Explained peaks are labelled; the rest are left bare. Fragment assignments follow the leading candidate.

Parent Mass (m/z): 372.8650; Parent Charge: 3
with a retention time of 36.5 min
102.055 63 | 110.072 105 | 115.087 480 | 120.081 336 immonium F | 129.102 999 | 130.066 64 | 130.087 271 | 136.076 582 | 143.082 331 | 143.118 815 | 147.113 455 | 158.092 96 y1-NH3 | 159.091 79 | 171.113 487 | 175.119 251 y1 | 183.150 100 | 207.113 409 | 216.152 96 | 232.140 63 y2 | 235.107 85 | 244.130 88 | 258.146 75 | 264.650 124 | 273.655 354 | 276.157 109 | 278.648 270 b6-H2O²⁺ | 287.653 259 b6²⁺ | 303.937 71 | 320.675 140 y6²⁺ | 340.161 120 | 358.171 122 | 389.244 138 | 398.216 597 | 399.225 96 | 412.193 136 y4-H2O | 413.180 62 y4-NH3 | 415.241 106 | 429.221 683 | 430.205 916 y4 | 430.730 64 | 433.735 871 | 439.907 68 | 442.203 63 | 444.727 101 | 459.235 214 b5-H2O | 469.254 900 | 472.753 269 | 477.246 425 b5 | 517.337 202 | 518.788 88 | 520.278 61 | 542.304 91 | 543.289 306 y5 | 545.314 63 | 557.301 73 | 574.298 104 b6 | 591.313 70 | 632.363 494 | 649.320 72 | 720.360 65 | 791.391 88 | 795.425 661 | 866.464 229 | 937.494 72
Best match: FKGGSPLN(-nh3)TGR - moderate
Precursor neutral mass: 1115.573 Da

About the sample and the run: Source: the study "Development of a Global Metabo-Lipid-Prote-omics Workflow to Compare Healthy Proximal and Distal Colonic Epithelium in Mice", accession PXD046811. The sample derives from Mus musculus. The sample: genotype: wild type; health: healthy. Digested with trypsin. Which instrument and fragmentation? Q Exactive HF-X and HCD.